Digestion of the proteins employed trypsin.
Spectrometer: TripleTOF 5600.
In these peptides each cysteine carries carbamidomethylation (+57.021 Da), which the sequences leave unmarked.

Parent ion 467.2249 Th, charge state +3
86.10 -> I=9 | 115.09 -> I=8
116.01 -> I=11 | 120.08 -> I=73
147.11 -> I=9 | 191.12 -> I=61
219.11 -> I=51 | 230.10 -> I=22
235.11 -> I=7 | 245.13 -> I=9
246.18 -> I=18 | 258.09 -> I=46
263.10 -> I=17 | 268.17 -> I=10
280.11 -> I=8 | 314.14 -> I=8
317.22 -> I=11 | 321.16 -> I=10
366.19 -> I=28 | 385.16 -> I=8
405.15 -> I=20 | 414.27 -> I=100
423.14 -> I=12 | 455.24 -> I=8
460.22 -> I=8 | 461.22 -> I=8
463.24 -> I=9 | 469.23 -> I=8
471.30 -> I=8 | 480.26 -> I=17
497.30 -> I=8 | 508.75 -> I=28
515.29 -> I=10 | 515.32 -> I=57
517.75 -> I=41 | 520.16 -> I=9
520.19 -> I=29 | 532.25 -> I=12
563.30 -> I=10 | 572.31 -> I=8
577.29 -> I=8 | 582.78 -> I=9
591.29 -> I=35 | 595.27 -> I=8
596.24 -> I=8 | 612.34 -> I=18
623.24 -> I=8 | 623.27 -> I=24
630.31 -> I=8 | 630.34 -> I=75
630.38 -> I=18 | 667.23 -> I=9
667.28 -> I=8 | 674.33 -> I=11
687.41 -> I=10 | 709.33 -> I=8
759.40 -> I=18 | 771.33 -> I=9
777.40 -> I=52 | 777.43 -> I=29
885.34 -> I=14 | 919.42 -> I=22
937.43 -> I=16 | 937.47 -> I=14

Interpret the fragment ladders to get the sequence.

Precursor (3+) at m/z 467.2249: neutral mass 1398.653 Da.

Reading the y ions from the C-terminus, with water plus a proton (19.018) as the start:
y1 147.11: +128.09 = K
y2 246.18: +99.07 = V
y3 317.22: +71.04 = A
y4 414.27: +97.05 = P
y5 515.32: +101.05 = T
y6 630.34: +115.02 = D
y7 777.40: +147.06 = F
y8 937.43: +160.03 = C(+57.02)
The whole peptide (MH+) lies 462.23 above the last y ion, matching a gap, not read here

The b ions, taken from the N-terminus, build up from a proton (1.007):
b2 219.11: +218.10 = a gap consistent with A + F
b3 366.19: +147.08 = F
b4 463.24: +97.05 = P
b5 623.27: +160.03 = C(+57.02)

Result: [gap 218.10]FPCFDTPAVK, incomplete where a mass is shown.

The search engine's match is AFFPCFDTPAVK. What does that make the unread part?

Gap 218.10 -> AF (218.106)
Its calculated mass is 1398.664 Da, and the precursor gives 1398.653.

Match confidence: 0.99
Fragment assignments:
mz,ion
120.08,Imm-F
147.11,y(1)+
191.12,a(2)+
219.11,b(2)+
230.10,internal-PC-CO
245.13,internal-FP
246.18,y(2)+
258.09,internal-PC
268.17,internal-PAV
317.22,y(3)+
366.19,b(3)+
414.27,y(4)+
423.14,internal-CFD
460.22,y(8)-H2O++
461.22,prec-H2O+++
463.24,b(4)+
469.23,y(8)++
497.30,y(5)-H2O+
508.75,y(9)-H2O++
515.32,y(5)+
517.75,y(9)++
520.19,internal-PCFD
582.78,y(10)-NH3++
591.29,y(10)++
612.34,y(6)-H2O+
623.27,b(5)+
630.34,y(6)+
759.40,y(7)-H2O+
777.40,y(7)+
919.42,y(8)-H2O+
937.43,y(8)+